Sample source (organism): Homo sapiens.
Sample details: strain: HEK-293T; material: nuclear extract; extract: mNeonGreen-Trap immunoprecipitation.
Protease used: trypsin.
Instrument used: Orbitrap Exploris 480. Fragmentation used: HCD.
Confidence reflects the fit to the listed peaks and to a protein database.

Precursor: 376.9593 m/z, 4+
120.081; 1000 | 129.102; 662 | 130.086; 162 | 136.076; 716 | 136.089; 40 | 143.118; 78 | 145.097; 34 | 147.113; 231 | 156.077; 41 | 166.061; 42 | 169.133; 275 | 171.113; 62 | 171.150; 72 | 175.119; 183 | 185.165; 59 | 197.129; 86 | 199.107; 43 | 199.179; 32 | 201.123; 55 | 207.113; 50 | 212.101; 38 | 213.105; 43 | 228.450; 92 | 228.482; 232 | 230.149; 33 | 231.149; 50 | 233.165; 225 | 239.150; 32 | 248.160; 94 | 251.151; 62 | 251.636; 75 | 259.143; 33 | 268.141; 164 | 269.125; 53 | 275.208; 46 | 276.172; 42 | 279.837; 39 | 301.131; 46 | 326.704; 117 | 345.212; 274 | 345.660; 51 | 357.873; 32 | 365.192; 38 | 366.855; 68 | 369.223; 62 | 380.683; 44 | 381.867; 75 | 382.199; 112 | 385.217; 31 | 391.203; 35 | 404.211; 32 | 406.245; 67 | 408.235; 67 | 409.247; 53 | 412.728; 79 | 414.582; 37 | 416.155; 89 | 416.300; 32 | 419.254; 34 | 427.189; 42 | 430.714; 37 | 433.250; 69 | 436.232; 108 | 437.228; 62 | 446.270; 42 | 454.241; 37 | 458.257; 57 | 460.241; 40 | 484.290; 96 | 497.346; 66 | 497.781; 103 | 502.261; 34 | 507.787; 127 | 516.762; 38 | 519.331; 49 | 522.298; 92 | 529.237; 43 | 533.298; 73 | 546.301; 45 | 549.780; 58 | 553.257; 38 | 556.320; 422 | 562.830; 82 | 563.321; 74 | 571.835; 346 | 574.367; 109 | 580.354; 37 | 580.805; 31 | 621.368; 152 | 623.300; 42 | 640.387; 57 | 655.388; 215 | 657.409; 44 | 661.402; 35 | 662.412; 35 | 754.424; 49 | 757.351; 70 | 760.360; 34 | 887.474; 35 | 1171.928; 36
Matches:
#1 KFKDIIHYDPTK	confident
Mods: none
Chemical formula: C71H109N17O19
Error: -0.3 ppm
Matched intensity: 38%
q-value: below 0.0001
Source protein: Nucleolar protein 8 (NOL8, Q76FK4)
Taxon: Homo sapiens
Measured neutral mass: 1503.808 Da
Explained peaks:
- F immonium, 120.081
- Y immonium, 136.076
- y1-H2O, 129.102
- y3, 345.212
- y1, 147.113
- y1-NH3, 130.086
- y2, 248.160
- int(HYD), 416.155
- b4-NH3(2+), 251.636
- b7-NH3(2+), 433.250
- y7(2+), 437.228
- y6(2+), 380.683
- int(IHYD), 529.237
- y5, 623.300
- b2, 276.172
- y4, 460.241
- y6, 760.360
- b4-NH3, 502.261
- b2-NH3, 259.143
- y2-H2O, 230.149
- b9(2+), 580.805